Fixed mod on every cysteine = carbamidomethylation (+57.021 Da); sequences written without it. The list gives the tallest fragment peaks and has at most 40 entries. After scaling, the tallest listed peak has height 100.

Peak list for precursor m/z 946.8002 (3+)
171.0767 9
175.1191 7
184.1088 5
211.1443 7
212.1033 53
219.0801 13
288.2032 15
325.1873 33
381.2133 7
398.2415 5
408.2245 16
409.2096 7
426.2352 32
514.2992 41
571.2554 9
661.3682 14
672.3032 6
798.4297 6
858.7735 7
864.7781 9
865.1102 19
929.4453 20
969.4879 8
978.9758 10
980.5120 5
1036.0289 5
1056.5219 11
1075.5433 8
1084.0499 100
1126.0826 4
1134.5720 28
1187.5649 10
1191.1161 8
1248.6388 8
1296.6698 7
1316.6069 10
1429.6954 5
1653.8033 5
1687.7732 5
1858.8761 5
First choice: DMPNLTPLVGLEELEMSGNHFPEIR
Certainty: 99%
Precursor mass error: +2.1 ppm; Intensity explained: 86%; Protein match: Leucine-rich repeat-containing protein 4 (LRRC4, Q9HBW1); Position in protein: 210-234; Protein's organism: Homo sapiens; Observed mass: 2837.379 Da
Identified fragments:
171.0767 9 ?
175.1191 7 y1+
184.1088 5 int PN-CO
211.1443 7 int PL
212.1033 53 int PN
219.0801 13 a2+
288.2032 15 y2+
325.1873 33 int PNL
381.2133 7 ?
398.2415 5 ?
408.2245 16 ?
409.2096 7 ?
426.2352 32 int PNLT
514.2992 41 y4+
571.2554 9 b5+
661.3682 14 y5+
672.3032 6 b6+
798.4297 6 y6+
858.7735 7 ?
864.7781 9 y23+++
865.1102 19 y23+++ isotope
929.4453 20 y16++
969.4879 8 y8+
978.9758 10 y17++
980.5120 5 ?
1036.0289 5 ?
1056.5219 11 y9+
1075.5433 8 y19-NH3++
1084.0499 100 y19++
1126.0826 4 ?
1134.5720 28 y20++
1187.5649 10 y10+
1191.1161 8 y21++
1248.6388 8 ?
1296.6698 7 y23++
1316.6069 10 y11+
1429.6954 5 y12+
1653.8033 5 ?
1687.7732 5 y14+
1858.8761 5 ?

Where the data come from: Species: Homo sapiens. The proteins were cleaved with trypsin. The fragments were produced by HCD.